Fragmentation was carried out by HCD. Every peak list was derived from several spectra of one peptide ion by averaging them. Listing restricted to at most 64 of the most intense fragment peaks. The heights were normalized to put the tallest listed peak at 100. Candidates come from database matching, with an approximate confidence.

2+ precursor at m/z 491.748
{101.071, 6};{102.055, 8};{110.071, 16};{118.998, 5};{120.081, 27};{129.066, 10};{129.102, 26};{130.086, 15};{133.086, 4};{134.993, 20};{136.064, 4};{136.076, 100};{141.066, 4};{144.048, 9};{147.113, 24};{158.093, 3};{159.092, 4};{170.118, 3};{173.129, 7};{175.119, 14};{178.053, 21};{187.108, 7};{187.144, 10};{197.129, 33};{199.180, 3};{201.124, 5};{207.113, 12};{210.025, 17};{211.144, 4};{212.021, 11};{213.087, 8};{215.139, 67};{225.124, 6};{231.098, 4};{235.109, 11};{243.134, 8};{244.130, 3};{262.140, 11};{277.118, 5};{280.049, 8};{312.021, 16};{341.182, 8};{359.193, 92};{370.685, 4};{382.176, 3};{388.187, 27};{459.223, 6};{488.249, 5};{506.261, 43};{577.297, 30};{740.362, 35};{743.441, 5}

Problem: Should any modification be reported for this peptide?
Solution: No reportable modification.

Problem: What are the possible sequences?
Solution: {"EIYAFPDK": "very high"}

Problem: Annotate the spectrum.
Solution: 102.055 is a(1), 120.081 is Imm-F, 129.102 is y(1)-H2O, 130.086 is y(1)-NH3, 136.076 is Imm-Y, 147.113 is y(1), 207.113 is internal YA-CO, 213.087 is internal PD, 215.139 is a(2), 225.124 is b(2)-H2O, 235.109 is internal YA, 243.134 is b(2), 244.130 is y(2)-H2O, 262.140 is y(2), 341.182 is y(3)-H2O, 359.193 is y(3), 370.685 is y(6)++, 382.176 is internal YAF, 388.187 is b(3)-H2O, 459.223 is b(4)-H2O, 488.249 is y(4)-H2O, 506.261 is y(4), 577.297 is y(5), 740.362 is y(6)

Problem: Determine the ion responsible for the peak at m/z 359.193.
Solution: m/z 359.193 is identified as y(3), representing the last 3 residues (PDK), charge 1+.

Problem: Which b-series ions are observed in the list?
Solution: b2.

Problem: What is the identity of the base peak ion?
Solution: The signal at m/z 136.076 corresponds to Imm-Y, namely the immonium ion of tyrosine.

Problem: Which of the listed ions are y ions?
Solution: y1, y2, y3, y4, y5 and y6.